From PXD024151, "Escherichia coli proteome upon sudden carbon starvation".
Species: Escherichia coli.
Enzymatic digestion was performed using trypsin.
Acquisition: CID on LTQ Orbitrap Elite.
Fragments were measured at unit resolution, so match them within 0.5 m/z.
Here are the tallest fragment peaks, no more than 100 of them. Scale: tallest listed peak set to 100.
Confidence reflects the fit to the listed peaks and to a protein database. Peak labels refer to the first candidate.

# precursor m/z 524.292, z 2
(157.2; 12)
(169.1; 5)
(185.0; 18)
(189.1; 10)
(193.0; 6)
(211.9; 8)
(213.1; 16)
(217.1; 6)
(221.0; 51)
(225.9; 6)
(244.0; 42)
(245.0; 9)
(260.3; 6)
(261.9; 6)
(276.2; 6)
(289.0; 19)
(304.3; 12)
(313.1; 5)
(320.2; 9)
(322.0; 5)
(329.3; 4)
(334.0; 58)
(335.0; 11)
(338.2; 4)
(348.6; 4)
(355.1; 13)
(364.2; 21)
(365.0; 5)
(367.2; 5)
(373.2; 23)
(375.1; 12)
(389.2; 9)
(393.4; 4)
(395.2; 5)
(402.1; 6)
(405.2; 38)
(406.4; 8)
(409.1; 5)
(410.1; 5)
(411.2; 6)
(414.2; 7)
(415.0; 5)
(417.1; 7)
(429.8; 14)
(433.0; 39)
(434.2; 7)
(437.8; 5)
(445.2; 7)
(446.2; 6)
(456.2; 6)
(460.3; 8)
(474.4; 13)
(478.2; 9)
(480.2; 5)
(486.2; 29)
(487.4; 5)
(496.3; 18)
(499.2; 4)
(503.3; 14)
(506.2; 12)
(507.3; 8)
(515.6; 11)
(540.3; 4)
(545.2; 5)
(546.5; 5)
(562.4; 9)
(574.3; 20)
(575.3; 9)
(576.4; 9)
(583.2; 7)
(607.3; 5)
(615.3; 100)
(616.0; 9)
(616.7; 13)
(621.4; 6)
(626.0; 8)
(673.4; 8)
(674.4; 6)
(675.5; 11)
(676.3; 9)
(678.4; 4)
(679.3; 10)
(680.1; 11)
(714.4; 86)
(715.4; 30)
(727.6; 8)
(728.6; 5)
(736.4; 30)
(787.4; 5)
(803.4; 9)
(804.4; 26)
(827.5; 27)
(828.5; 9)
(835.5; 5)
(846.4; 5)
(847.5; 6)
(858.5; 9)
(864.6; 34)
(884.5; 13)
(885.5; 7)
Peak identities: 193.0 a(2), 221.0 b(2), 244.0 y(2) or y(4)^2, 334.0 b(3), 355.1 y(3)-H2O, 373.2 y(3), 405.2 y(7)-H2O^2 or a(4), 414.2 y(7)^2, 486.2 y(4), 487.4 y(4) iso1, 615.3 y(5), 675.5 b(6), 714.4 y(6), 715.4 y(6) iso1, 804.4 b(7), 827.5 y(7), 828.5 y(7) iso1, 884.5 y(8), 885.5 y(8) iso1
What it could be: {"YGLVELEPK": "very strong"}
Theoretical neutral mass: 1046.5648 Da | Share of listed intensity explained: 44% | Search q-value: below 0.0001 | From protein: tRNA pseudouridine synthase C (truC, Q8X6T6) | Taxon: Escherichia coli | Residues the ladder does not order: P8-K9